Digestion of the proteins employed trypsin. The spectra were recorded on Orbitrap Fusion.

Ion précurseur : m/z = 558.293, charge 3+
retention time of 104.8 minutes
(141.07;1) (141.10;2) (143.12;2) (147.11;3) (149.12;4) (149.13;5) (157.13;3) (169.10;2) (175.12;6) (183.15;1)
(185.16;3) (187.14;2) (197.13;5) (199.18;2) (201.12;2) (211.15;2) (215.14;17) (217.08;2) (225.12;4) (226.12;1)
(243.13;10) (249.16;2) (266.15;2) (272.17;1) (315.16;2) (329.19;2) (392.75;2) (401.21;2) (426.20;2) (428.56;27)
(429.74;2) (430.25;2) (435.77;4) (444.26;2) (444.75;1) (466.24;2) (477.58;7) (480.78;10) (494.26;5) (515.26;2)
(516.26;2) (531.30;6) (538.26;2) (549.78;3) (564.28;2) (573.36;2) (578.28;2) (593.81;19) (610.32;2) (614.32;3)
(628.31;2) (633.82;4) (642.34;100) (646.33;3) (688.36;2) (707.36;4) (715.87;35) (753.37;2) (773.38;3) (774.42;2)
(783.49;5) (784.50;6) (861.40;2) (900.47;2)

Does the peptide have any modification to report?
No, none to report.

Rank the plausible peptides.
ELFPAQELVDEARR, 99%

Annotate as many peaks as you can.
{"internal PA-CO": 141.10, "internal PA": 169.10, "y1": 175.12, "a2": 215.14, "b2-H2O": 225.12, "b2": 243.13, "y4^2": 266.15, "internal PAQE": 426.20, "y11^3": 428.56, "y7^2": 429.74, "y12^3": 477.58, "y8^2": 494.26, "y4": 531.30, "y9-NH3^2": 549.78, "y10^2": 593.81, "y5-H2O": 628.31, "y11-NH3^2": 633.82, "y11^2": 642.34, "y5": 646.33, "y12-NH3^2": 707.36, "y12^2": 715.87}